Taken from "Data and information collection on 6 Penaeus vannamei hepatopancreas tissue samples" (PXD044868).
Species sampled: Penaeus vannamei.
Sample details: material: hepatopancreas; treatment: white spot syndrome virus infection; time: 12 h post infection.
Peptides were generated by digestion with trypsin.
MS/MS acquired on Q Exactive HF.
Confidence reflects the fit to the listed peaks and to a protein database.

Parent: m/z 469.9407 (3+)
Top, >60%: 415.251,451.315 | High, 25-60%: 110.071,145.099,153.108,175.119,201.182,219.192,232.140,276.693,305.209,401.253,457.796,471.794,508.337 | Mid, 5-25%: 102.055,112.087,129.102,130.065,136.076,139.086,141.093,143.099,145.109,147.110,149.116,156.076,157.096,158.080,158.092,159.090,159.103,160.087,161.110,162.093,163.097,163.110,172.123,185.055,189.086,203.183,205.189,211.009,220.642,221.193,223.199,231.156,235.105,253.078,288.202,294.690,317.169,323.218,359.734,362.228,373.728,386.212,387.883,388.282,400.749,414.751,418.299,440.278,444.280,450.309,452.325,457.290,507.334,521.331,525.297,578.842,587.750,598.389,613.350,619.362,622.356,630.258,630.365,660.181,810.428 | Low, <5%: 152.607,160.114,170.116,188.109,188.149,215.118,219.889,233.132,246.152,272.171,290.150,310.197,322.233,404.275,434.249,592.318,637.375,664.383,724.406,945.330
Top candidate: (+304.21)-GIGYDFK(+304.21), probability 0.85
Mods: an iTRAQ 8-plex tag on the N-terminus and an iTRAQ 8-plex tag on K7
Backbone bonds with an ion: 3 of 6
Species: Penaeus vannamei
Observed mass: 1406.800 Da
Peak annotations: 136.076 imm Y, 362.228 b1, 451.315 y1, 598.389 y2, 810.428 b5